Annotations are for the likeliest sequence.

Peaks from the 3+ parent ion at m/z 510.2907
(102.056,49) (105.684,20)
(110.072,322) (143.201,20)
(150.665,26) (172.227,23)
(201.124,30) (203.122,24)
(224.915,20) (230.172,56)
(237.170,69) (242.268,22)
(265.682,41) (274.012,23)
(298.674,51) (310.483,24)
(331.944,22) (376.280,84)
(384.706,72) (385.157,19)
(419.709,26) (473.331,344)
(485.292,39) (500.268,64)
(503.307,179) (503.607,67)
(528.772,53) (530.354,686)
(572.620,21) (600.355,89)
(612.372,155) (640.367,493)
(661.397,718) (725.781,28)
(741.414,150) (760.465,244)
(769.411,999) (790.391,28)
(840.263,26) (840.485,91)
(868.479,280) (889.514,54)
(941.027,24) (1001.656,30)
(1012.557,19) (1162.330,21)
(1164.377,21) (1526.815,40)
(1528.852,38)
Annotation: {"y1": 376.280, "y2": 473.331, "y2^2": 237.170, "y3": 530.354, "y3^2": 265.682, "y4": 661.397, "y5": 760.465, "y6": 889.514, "b3": 503.307, "b4": 640.367, "b5": 769.411, "b6": 868.479, "b7^2": 500.268, "b8^2": 528.772, "b3-H2O": 485.292, "a4": 612.372, "a5": 741.414, "a6": 840.485, "imm(E)": 102.056, "imm(H)": 110.072, "tag ion": 230.172}
Proposed peptide: (+229.16)-ATTHEVMGPK(+229.16), high
Modifications: a TMT 6/10/11-plex tag on the N-terminus and a TMT 6/10/11-plex tag on K10
Formula: C61[13C]8H115N15[15N]2O19S
Theoretical neutral mass: 1527.8485 Da
Species: Mus musculus

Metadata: organism=Mus musculus. Sample conditions: material: brain myelin; mixed conditions: wild type and FA2H knockout at 6, 13 and 17 months. Enzymatic digestion was performed using trypsin. Spectra were acquired on LTQ Orbitrap Velos. The software merged each recognised isotope cluster into one peak at charge 1.